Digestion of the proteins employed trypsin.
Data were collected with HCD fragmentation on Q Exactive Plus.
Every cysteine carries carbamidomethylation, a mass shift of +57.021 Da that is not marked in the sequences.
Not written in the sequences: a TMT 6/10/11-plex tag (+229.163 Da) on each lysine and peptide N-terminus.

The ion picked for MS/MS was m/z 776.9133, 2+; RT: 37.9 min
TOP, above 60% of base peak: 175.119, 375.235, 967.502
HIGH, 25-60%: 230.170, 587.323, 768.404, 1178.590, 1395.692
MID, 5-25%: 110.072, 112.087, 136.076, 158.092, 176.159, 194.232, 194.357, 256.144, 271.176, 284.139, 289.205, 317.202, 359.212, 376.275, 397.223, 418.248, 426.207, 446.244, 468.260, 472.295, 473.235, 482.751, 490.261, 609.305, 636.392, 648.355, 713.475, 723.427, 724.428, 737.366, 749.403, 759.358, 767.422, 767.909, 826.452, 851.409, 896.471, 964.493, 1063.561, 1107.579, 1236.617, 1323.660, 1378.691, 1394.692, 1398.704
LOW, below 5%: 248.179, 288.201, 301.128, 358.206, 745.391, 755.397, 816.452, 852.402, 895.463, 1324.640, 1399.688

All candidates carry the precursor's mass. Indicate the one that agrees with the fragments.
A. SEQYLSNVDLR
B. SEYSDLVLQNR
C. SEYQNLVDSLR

Result: C, SEYQNLVDSLR.

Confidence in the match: near certain, 99%
Peak labels:
- y3+, 375.235
- y1+, 175.119
- cleaved tag, 230.170
- b8+, 1178.590
- precursor-NH3++, 768.404
- precursor-H2O++, 767.909
- b2+, 446.244
- b5+, 851.409
- b6+, 964.493
- b1+, 317.202
- y9+, 1107.579
- b4+, 737.366
- y1-NH3+, 158.092
- b3+, 609.305
- b7+, 1063.561
- imm Y, 136.076
- y2-NH3+, 271.176
- imm R-NH3, 112.087
- b10+, 1378.691
- y4+, 490.261
- y4-NH3+, 473.235
- y10+, 1236.617
- a2+, 418.248
- a1+, 289.205
- y7+, 816.452
- y2+, 288.201
- y3-NH3+, 358.206